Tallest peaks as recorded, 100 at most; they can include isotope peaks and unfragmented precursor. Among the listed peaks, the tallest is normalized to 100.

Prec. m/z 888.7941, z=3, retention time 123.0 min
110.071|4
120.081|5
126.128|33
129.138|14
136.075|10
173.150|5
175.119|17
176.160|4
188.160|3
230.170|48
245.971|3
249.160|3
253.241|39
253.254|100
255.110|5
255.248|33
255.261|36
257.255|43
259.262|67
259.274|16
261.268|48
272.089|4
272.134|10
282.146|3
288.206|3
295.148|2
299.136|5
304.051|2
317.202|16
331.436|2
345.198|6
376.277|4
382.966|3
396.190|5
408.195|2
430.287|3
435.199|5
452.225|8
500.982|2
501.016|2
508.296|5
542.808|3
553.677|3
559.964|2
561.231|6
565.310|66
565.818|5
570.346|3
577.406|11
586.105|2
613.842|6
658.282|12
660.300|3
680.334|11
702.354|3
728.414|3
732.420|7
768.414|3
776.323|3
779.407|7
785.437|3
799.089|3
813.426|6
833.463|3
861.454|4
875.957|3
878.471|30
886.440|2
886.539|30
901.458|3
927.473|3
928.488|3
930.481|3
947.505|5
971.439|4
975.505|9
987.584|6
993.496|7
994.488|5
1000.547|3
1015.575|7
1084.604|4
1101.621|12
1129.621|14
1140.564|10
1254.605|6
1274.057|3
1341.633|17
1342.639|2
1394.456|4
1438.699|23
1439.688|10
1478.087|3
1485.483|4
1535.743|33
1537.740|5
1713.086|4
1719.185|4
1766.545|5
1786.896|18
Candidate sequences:
* (tmt)-SPK(tmt)DENPPSNFDVVDLYNR	near certain, 99%
Elemental formula: C112[13C]8H184N28[15N]2O38 | Precursor mass error: +0.3 ppm | Bonds covered: 15 of 18 | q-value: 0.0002 | Source protein: glutamate--tRNA ligase (MGAL_10B025301, A0A8B6H805) | Position in protein: 743-761 | Observed mass: 2663.360 Da | Order not shown by the fragments: P2-D4, Y17-N18
Marked peaks:
| m/z | ion |
|---|---|
| 175.12 | y1 |
| 452.23 | y3 |
| 565.31 | y4 |
| 680.33 | y5 |
| 779.41 | y6 |
| 878.47 | y7 |
| 993.50 | y8 |
| 1140.56 | y9 |
| 1254.61 | y10 |
| 1341.63 | y11 |
| 1438.70 | y12 |
| 1535.74 | y13 |
| 317.20 | b1 |
| 886.54 | b4 |
| 1015.58 | b5 |
| 508.30 | b5++ |
| 1129.62 | b6 |
| 613.84 | b7++ |
| 1786.90 | b12 |
| 272.13 | y2-NH3 |
| 435.20 | y3-NH3 |
| 861.45 | y7-NH3 |
| 987.58 | a5 |
| 1101.62 | a6 |
| 282.15 | int. PPS |
| 299.14 | int. PSN |
| 396.19 | int. NPPS |
| 561.23 | int. PSNFD |
| 570.35 | int. PK(tmt)D |
| 658.28 | int. PPSNFD |
| 660.30 | int. PSNFDV |
| 813.43 | int. PK(tmt)DEN |
| 120.08 | imm. F |
| 136.08 | imm. Y |
| 230.17 | intact tag |
| 126.13 | reporter |
| 129.14 | reporter |
| 1342.64 | y11 M+1 |

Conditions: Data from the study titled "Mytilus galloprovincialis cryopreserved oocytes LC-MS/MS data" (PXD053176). Origin (species): Mytilus galloprovincialis. Experimental condition: material: oocytes; multiplexed conditions: seawater control, DMSO 1.5 M, ethylene glycol 1.5 M, each cryoprotectant with flash freezing or monitored slow freezing; fraction: 3. Peptides were produced with trypsin as the protease. Instrument: LTQ Orbitrap Elite.